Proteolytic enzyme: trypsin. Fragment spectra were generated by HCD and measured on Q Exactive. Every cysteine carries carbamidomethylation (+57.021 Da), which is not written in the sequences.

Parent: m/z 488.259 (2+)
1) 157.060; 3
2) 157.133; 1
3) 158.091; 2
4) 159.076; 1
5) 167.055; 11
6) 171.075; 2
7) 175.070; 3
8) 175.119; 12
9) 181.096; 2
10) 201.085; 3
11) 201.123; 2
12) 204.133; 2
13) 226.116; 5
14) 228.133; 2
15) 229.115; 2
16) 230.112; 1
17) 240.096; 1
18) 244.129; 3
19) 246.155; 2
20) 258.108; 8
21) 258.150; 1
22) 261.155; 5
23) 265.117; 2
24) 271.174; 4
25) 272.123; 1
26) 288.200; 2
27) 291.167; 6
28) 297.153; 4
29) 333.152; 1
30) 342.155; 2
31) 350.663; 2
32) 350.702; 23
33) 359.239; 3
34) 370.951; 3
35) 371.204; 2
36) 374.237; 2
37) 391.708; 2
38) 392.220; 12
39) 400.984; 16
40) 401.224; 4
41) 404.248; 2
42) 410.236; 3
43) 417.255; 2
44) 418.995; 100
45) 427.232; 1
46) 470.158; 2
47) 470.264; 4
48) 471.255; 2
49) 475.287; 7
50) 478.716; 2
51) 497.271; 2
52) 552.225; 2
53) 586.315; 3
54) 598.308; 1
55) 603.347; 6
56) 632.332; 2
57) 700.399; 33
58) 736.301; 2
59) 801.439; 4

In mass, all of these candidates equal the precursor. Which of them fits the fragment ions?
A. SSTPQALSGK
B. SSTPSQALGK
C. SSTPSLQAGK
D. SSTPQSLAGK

Answer: A
b and y ions matched to peaks: 10 for A, 7 for B, 7 for C and 8 for D.

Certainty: 0.99
Annotated peaks: 204.133 -> y2 | 291.167 -> y3 | 404.248 -> y4 | 475.287 -> y5 | 603.347 -> y6 | 700.399 -> y7 | 350.702 -> y7 2+ | 801.439 -> y8 | 401.224 -> y8 2+ | 175.070 -> b2 | 586.315 -> y6-NH3 | 392.220 -> y8-H2O 2+ | 157.060 -> b2-H2O | 258.108 -> b3-H2O | 297.153 -> PQA internal | 410.236 -> PQAL internal | 497.271 -> PQALS internal